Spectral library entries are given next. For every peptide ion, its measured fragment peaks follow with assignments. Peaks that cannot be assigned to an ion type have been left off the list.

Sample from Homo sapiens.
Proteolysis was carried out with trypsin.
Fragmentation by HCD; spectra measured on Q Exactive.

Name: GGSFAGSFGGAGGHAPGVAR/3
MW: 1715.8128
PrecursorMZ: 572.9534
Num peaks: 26
120.082 100 Imm-F
174.089 6 a3
175.121 19 y1
184.071 8 b3-18
202.083 15 b3
226.120 30 int(APG)
331.144 9 b4-18
354.206 10 y7^2+
402.177 8 b5-18
411.229 9 y9^2+
475.250 11 y11^2+
499.308 57 y5
503.772 41 y12^2+
570.342 32 y6
577.309 26 y13^2+
620.819 13 y14^2+
640.327 9 y15-18^2+
649.324 43 y15^2+
675.829 6 y16-18^2+
684.850 35 y16^2+
707.393 8 y7
764.424 8 y8
821.449 32 y9
892.461 8 y10
949.500 16 y11
1006.535 27 y12
Confidence: very strong, 99%

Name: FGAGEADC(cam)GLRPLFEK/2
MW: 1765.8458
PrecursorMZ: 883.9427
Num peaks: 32
129.103 44 y1-18
130.088 21 y1-17
147.115 60 y1
205.100 64 b2
258.148 30 y2-18
276.150 33 y2
333.156 12 b4
358.213 16 int(PLF)
423.225 31 y3
444.194 18 b5-18
462.203 21 b5
487.253 17 int(PLFE)
560.296 14 y9^2+
633.366 66 y5
648.268 21 b7
653.337 26 y11^2+
717.848 11 y12^2+
773.387 14 y14-17^2+
789.465 32 y6
801.871 13 b15-18^2+
810.406 65 y15^2+
874.940 64 precursor-18^2+
959.578 41 y8
1119.598 79 y9
1216.611 30 y10-18
1234.634 74 y10
1305.661 100 y11
1344.639 19 b13
1345.635 21 b13 13C
1434.693 23 y12
1491.709 61 b14
1620.742 25 b15
Confidence: very strong, 99%

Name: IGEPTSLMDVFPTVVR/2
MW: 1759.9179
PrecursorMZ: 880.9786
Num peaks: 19
143.120 15 a2
171.114 30 b2
175.121 33 y1
268.130 13 int(PTS-18)
286.143 16 int(PTS)
300.160 14 b3
567.286 11 b6-18
571.367 56 y5
585.284 14 b6
718.423 43 y6
731.392 28 y13^2+
731.896 31 y13^2+ 13C
817.501 39 y7
824.443 25 y15^2+
932.525 66 y8
1063.578 100 y9
1176.646 28 y10
1364.703 21 y12
1461.764 25 y13
Confidence: very strong, 99%